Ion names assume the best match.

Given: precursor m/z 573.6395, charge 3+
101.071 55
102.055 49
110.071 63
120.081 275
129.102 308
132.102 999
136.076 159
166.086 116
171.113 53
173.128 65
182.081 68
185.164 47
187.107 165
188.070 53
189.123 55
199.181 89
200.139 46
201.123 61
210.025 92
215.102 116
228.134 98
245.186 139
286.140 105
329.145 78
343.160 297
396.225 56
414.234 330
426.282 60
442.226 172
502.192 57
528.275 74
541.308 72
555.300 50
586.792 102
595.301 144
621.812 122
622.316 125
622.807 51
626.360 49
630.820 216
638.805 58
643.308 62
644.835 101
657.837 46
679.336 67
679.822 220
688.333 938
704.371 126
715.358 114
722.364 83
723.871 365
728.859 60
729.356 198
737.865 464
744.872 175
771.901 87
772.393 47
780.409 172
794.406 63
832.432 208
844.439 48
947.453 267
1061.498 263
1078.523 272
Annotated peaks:
* 132.102 = y1
* 245.186 = y2
* 426.282 = b4
* 541.308 = b5
* 704.371 = b6
* 832.432 = b7
* 947.453 = b8
* 1061.498 = b9
* 595.301 = b10++
* 630.820 = b11++
* 688.333 = b12++
* 737.865 = b13++
* 794.406 = b14++
* 638.805 = y11-NH3++
* 586.792 = b10-NH3++
* 621.812 = b11-H2O++
* 679.822 = b12-NH3++
* 728.859 = b13-H2O++
* 729.356 = b13-NH3++
* 129.102 = a2
* 171.113 = GL internal
* 187.107 = DV-CO internal
* 200.139 = KA internal
* 215.102 = DV internal
* 286.140 = ADV internal
* 414.234 = KADV internal
* 101.071 = immonium Q
* 136.076 = immonium Y
* 622.316 = b11-H2O++ isotope
Best hit: VGLRDYQDNKADVIL 99%
Modified residues: none
Formula: C75H123N21O25
Calculated mass: 1717.8999 Da
Precursor mass error: -1.9 ppm
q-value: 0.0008
Order not shown by the fragments: V1-R4

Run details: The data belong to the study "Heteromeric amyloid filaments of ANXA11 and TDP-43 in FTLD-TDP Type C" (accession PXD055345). The analysed material came from Homo sapiens. The sample: material: prefrontal cortex, sarkosyl-insoluble filament extract; clinical group: FTLD-TDP type C; extract: sarkosyl-insoluble, chymotrypsin digest; fraction: 2. Digestion protease: chymotrypsin. The spectra come from Q Exactive Plus, and fragmentation was by HCD.